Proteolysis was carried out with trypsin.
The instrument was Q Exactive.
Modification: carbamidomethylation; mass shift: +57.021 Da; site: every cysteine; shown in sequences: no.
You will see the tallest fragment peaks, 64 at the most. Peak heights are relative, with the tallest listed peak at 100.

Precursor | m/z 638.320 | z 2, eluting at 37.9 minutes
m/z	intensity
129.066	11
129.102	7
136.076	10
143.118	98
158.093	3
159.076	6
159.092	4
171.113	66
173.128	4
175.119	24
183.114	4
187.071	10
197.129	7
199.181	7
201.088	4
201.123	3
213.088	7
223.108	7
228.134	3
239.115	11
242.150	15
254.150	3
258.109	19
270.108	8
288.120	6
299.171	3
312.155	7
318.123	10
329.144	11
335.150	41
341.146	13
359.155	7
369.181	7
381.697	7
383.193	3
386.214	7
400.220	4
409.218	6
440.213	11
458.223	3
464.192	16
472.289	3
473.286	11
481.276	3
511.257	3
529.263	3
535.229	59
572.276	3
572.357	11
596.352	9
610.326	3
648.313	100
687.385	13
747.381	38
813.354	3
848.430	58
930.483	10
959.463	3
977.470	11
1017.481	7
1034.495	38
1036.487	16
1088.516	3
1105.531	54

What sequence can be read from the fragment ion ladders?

The precursor ion at m/z 638.320 carries charge 2+, so its neutral mass is 1274.625 Da.

y series, read from the C-terminus, beginning at water plus a proton (19.018):
y1 175.119: +156.101 = R
y2 335.150: +160.031 = C(+57.02)
y3 464.192: +129.042 = E
y4 535.229: +71.037 = A
y5 648.313: +113.084 = L/I
y6 747.381: +99.068 = V
y7 848.430: +101.049 = T
y8 977.470: +129.040 = E
y9 1034.495: +57.025 = G
y10 1105.531: +71.036 = A
MH+ exceeds the last y ion by 170.10, corresponding to perhaps A + V, or G + L/I (order unknown)

Beginning at a proton (1.007), read the b ions from the N-terminus:
b2 171.113: +170.106 = perhaps A + V, or G + L/I (order unknown)
b3 242.150: +71.037 = A
b4 299.171: +57.021 = G
b6 529.263: +230.092 = perhaps E + T, or M + V (order unknown)

Combined: [170.106]AGETVLAECR. These steps give only the mass of each gap. I and L are not distinguished.

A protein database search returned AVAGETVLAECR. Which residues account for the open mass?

- AV: calculated 170.106, observed 170.106
Total: 1274.629 Da calculated, 1274.625 Da from the precursor.

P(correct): 0.99
Peak identities:
- y5, 648.31
- a2, 143.12
- b2, 171.11
- y4, 535.23
- y7, 848.43
- y10, 1105.53
- y2, 335.15
- y6, 747.38
- y9, 1034.50
- y1, 175.12
- int(AGE), 258.11
- y3, 464.19
- b3, 242.15
- y8, 977.47
- int(AG), 129.07
- y2-NH3, 318.12
- int(GE), 187.07
- int(GET-H2O), 270.11
- int(AGET), 359.16
- int(GET), 288.12
- int(GE-CO), 159.08
- int(TV-H2O), 183.11
- int(AE), 201.09
- int(TV-CO), 173.13
- y1-NH3, 158.09
- int(VAG), 228.13
- b7-H2O, 610.33
- int(TV), 201.12
- b4, 299.17
- b6, 529.26
- b6-H2O, 511.26
- y8-H2O, 959.46